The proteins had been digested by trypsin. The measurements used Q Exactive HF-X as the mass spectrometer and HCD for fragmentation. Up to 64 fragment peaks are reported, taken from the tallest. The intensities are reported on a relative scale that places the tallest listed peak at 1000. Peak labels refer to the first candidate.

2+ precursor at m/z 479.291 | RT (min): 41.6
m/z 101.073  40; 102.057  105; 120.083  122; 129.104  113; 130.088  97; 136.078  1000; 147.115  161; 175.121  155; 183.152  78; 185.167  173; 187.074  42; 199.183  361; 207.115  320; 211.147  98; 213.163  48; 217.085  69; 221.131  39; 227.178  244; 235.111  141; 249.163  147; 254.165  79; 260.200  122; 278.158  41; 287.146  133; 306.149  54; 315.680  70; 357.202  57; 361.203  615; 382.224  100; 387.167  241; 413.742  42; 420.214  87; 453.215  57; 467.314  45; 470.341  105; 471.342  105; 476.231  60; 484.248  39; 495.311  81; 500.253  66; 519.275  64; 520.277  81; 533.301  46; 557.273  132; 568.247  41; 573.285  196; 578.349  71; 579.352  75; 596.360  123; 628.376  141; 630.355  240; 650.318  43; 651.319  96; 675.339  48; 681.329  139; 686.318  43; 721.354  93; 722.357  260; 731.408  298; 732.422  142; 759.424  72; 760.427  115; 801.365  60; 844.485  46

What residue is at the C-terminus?
That is lysine (K).

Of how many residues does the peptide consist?
The peptide has 9 residues.

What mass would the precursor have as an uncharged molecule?
Applying (m/z − 1.00728) × 2 yields 956.567 Da.

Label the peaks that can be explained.
129.104 (y1-H2O) | 130.088 (y1-NH3) | 147.115 (y1) | 199.183 (a2) | 227.178 (b2) | 315.680 (y6^2) | 357.202 (y7-H2O^2) | 413.742 (y8-H2O^2) | 420.214 (y4) | 533.301 (y5) | 630.355 (y6) | 731.408 (y7) | 844.485 (y8)

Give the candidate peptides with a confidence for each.
ILTPLSADK
Est. probability: 0.99
Probably mixed in: RPQLTYTPDWR [z=3] - 175.121 (y1) | 254.165 (b2) | 361.203 (y2) | 382.224 (b3) | 476.231 (y3) | 495.311 (b4) | 573.285 (y4) | 596.360 (b5) | 759.424 (b6)